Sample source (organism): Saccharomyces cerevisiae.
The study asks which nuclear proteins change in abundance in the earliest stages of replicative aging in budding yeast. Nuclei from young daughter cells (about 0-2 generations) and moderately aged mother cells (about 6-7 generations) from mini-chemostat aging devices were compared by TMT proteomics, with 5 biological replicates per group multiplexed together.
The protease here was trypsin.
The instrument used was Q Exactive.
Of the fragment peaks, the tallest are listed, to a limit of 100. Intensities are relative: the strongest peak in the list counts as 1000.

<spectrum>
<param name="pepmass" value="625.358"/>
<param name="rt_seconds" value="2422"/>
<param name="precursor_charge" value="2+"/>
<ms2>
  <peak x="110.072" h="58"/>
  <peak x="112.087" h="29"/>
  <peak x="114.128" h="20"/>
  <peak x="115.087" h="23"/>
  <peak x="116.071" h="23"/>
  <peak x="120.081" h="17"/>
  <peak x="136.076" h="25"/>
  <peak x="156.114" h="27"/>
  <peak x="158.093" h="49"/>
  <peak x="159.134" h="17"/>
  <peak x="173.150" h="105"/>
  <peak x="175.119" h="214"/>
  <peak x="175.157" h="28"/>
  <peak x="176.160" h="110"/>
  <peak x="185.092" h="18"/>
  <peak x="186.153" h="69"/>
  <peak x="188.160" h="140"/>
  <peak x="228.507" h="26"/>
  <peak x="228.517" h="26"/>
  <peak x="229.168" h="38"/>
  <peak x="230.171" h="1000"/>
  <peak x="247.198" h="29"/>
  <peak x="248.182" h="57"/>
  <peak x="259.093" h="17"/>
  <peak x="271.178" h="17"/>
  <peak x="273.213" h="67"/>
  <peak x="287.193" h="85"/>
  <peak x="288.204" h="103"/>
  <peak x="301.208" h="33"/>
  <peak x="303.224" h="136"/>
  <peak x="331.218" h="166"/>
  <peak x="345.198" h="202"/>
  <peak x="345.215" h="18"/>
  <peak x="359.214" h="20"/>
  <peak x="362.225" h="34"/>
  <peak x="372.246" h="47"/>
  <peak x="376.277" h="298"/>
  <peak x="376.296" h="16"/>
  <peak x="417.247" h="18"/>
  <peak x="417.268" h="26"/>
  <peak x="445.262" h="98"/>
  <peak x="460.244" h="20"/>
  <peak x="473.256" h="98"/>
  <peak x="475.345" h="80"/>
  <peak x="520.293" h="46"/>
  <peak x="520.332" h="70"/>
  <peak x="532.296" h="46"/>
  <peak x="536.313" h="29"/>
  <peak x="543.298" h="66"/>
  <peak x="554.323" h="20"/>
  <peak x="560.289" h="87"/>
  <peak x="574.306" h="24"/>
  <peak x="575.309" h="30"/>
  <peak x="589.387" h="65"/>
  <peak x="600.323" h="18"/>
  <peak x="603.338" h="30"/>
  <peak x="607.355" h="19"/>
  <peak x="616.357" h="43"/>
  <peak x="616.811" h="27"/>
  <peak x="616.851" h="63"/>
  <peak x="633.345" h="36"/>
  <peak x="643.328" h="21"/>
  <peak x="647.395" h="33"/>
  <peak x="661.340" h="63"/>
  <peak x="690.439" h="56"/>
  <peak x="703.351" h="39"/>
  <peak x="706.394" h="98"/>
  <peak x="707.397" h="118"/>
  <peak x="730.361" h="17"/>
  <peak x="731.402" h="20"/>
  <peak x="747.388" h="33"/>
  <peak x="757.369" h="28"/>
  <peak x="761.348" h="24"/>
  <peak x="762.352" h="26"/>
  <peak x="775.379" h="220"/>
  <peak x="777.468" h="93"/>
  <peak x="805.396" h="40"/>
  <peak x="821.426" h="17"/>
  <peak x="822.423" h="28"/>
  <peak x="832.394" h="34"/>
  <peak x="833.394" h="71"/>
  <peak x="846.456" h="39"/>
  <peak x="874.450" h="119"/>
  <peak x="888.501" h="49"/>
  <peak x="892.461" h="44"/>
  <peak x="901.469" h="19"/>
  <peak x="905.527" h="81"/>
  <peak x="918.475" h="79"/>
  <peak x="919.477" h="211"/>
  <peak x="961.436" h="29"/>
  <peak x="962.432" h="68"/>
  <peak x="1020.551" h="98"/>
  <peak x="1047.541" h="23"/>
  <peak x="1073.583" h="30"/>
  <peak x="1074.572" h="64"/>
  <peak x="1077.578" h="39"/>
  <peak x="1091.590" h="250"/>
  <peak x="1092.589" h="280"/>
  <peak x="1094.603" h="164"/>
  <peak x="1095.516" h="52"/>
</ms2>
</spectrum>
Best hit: (tmt)-DQSTNVK(tmt)
Probability: 0.99
Lower-ranked matches: none
Modifications: a TMT 6/10/11-plex tag on the N-terminus and a TMT 6/10/11-plex tag on K7
Elemental formula: C47[13C]8H94N12[15N]2O18
Theoretical neutral mass: 1248.7080 Da
Cleavages seen: 6 of 6
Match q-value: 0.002
Source protein: 26S proteasome regulatory subunit 6B homolog (RPT3, P33298)
Organism: Saccharomyces cerevisiae
Neutral mass: 1248.701 Da
Specificity: one end was not made by the enzyme
Stretches of unproven order: none
Peak labels:
m/z 230.171: whole tag
m/z 345.198: b1
m/z 376.277: y1
m/z 445.262: a2
m/z 473.256: b2
m/z 475.345: y2
m/z 532.296: a3
m/z 560.289: b3
m/z 589.387: y3
m/z 616.357: parent-H2O++
m/z 616.851: parent-NH3++
m/z 633.345: a4
m/z 643.328: b4-H2O
m/z 661.340: b4
m/z 690.439: y4
m/z 747.388: a5
m/z 757.369: b5-H2O
m/z 775.379: b5
m/z 777.468: y5
m/z 846.456: a6
m/z 874.450: b6
m/z 888.501: y6-NH3
m/z 905.527: y6